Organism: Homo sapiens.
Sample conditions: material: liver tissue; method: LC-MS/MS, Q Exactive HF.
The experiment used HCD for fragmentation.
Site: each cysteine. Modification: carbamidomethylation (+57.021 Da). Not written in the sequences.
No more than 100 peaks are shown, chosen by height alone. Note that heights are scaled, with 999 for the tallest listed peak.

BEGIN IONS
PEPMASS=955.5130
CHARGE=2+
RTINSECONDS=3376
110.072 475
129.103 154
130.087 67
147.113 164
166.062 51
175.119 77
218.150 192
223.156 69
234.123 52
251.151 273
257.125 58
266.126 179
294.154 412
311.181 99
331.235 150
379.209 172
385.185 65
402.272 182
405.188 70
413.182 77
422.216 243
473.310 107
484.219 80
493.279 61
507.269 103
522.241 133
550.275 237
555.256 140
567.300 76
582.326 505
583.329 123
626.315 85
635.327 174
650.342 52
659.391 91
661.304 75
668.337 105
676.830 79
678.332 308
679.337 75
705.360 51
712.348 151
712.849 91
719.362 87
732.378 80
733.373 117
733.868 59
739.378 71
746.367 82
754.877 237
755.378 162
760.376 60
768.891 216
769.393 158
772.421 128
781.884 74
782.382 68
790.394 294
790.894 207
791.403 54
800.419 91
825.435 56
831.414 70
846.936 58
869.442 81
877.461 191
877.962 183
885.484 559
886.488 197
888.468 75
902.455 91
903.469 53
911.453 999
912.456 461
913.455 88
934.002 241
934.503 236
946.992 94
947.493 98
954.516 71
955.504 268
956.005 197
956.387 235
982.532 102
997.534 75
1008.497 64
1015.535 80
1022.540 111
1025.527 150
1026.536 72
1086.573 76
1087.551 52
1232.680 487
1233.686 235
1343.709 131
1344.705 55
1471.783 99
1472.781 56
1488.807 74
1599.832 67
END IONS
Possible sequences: {"[Carbamyl]-LHQQQPLHPEWAALAK": "fairly high"}
Formula: C87H132N26O23 | Intensity explained: 62% | Backbone bonds with an ion: 13 of 15 | Source protein: Methylmalonyl-CoA mutase, mitochondrial (MMUT, P22033) | Residues: 33-48 | Protein's organism: Homo sapiens | Neutral mass: 1909.011 Da | Order taken from the database: P6-L7, P9-E10
Peak identities:
110.072 → immonium H
129.103 → a(1)
130.087 → y(1)-NH3
147.113 → y(1)
218.150 → y(2)
223.156 → internal LH-CO
251.151 → internal LH
257.125 → internal QQ
266.126 → internal HQ
294.154 → b(2)
331.235 → y(3)
385.185 → internal QQQ
402.272 → y(4)
405.188 → b(3)-NH3
413.182 → internal PEW
422.216 → b(3)
473.310 → y(5)
484.219 → internal PEWA
522.241 → internal HQQQ
550.275 → b(4)
555.256 → internal PEWAA
626.315 → b(10)(2+)
650.342 → a(5)
659.391 → y(6)
661.304 → b(5)-NH3
668.337 → internal PEWAAL
678.332 → b(5)
679.337 → b(5) M+1
719.362 → b(11)(2+)
746.367 → b(12)-NH3(2+)
754.877 → b(12)(2+)
755.378 → b(12)(2+) M+1
760.376 → internal PLHPEW
781.884 → b(13)-NH3(2+)
782.382 → b(13)-NH3(2+) M+1
790.394 → b(13)(2+)
790.894 → b(13)(2+) M+1
800.419 → y(14)-NH3(2+)
846.936 → b(14)(2+)
877.461 → y(15)(2+)
877.962 → y(15)(2+) M+1
885.484 → y(8)
886.488 → y(8) M+1
888.468 → b(7)
946.992 → precursor-NH3(2+)
947.493 → precursor-NH3(2+) M+1
955.504 → precursor(2+)
956.005 → precursor(2+) M+1
997.534 → a(8)
1008.497 → b(8)-NH3
1022.540 → y(9)
1025.527 → b(8)
1026.536 → b(8) M+1
1232.680 → y(11)
1233.686 → y(11) M+1
1343.709 → y(12)-NH3
1344.705 → y(12)-NH3 M+1
1471.783 → y(13)-NH3
1472.781 → y(13)-NH3 M+1
1488.807 → y(13)
1599.832 → y(14)-NH3